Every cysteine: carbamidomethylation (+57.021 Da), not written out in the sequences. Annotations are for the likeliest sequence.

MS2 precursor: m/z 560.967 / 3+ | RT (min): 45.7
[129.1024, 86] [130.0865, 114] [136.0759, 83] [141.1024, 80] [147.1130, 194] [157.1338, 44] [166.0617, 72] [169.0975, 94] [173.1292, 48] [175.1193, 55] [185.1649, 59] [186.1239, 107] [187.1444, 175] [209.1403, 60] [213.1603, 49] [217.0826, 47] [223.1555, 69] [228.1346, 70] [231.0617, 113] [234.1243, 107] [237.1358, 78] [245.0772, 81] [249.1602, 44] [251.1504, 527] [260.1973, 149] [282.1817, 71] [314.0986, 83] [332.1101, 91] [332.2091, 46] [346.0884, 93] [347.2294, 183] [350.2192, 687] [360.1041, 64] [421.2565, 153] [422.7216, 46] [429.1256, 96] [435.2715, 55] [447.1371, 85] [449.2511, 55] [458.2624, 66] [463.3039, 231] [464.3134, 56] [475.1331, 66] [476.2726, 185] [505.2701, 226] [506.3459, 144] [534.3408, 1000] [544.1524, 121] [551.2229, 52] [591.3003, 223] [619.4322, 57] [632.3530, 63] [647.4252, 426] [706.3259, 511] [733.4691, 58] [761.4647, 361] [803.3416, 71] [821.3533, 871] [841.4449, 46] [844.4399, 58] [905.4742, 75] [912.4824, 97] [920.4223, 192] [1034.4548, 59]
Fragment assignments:
- 147.1130: y1+
- 260.1973: y2+
- 347.2294: y3+
- 476.2726: y4+
- 591.3003: y5+
- 706.3259: y6+
- 821.3533: y7+
- 920.4223: y8+
- 251.1504: b2+
- 350.2192: b3+
- 463.3039: b4+
- 534.3408: b5+
- 647.4252: b6+
- 761.4647: b7+
- 129.1024: y1-H2O+
- 130.0865: y1-NH3+
- 458.2624: y4-H2O+
- 803.3416: y7-H2O+
- 332.2091: b3-H2O+
- 223.1555: a2+
- 506.3459: a5+
- 619.4322: a6+
- 733.4691: a7+
- 185.1649: int VI-CO
- 209.1403: int HV-CO
- 213.1603: int VI
- 217.0826: int ES
- 228.1346: int LN
- 231.0617: int DD
- 237.1358: int HV
- 245.0772: int DE
- 314.0986: int DES-H2O
- 332.1101: int DES
- 346.0884: int DDD
- 360.1041: int DDE
- 421.2565: int HVIA
- 447.1371: int DDES
- 475.1331: int DDDE
Call: LHVIALNVDDDESIK
Estimated confidence: firm
Modified residues: none
Elemental formula: C73H121N19O26
Neutral mass: 1679.879 Da

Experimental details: The proteins had been digested by trypsin. For these spectra the fragmentation method was HCD.